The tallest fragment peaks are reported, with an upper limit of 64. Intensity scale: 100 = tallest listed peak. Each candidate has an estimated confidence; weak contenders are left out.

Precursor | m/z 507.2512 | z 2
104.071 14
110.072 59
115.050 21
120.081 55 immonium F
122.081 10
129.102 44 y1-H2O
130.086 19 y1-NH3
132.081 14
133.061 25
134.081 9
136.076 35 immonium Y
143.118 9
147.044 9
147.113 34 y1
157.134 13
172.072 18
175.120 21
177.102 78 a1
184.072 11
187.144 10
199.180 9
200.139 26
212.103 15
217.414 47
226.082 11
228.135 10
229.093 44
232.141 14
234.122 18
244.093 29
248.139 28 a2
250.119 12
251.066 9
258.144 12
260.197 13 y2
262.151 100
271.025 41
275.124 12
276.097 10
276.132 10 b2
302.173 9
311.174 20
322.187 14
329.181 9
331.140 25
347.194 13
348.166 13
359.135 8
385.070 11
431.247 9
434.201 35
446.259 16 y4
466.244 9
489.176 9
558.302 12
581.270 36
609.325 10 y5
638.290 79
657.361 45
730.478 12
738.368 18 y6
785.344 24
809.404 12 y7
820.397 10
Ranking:
#1 (+57.02)-FAEYGEIK | likely
Precursor neutral mass: 1012.488 Da

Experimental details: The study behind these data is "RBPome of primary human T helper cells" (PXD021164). Sample source (organism): Homo sapiens. Sample details: material: induced regulatory CD4+ T cells; treatment: UV crosslinking; extract: oligo-dT RNA interactome capture eluate, RNase treated. The digesting enzyme was trypsin. Setup: Q Exactive HF, HCD.